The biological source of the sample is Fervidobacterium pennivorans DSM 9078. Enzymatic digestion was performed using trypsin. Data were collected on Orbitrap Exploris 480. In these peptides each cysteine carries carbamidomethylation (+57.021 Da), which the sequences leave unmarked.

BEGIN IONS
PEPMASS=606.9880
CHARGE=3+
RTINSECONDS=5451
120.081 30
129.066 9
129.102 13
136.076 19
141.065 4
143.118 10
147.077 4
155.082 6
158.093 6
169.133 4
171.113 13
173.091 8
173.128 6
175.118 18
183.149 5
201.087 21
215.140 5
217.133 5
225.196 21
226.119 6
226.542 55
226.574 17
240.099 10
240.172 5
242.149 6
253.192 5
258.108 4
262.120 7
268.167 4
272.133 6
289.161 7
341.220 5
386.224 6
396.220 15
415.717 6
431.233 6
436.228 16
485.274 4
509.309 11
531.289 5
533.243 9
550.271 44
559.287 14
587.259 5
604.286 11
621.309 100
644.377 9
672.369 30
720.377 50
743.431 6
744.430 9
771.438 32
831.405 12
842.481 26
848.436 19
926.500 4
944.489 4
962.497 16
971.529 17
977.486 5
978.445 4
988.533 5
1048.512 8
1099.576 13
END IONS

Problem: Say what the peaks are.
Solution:
- 120.081: F immonium
- 136.076: Y immonium
- 143.118: internal GI-CO
- 155.082: internal PG
- 158.093: y1-NH3
- 171.113: internal GI
- 173.091: internal AE-CO
- 175.118: y1
- 201.087: internal AE
- 240.099: internal EQ-H2O
- 242.149: internal IQ
- 258.108: internal EQ
- 262.120: internal NF
- 268.167: internal PGI
- 272.133: y2-NH3
- 289.161: y2
- 341.220: internal QLV
- 396.220: internal PGIQ
- 431.233: b4
- 436.228: y3
- 509.309: internal PGIQL
- 531.289: a5
- 533.243: y4-NH3
- 550.271: y4
- 559.287: b5
- 604.286: y5-NH3
- 621.309: y5
- 644.377: a6
- 672.369: b6
- 720.377: y6
- 771.438: b7
- 831.405: y7-NH3
- 842.481: b8
- 848.436: y7
- 971.529: b9
- 977.486: y8
- 1048.512: y9
- 1099.576: b10

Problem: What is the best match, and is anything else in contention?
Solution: YPGIQLVAEQVANFNR 0.98

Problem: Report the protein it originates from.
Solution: Monosaccharide ABC transporter substrate-binding protein, CUT2 family (Ferpe_0154, H9U9W4), residues 170 to 185.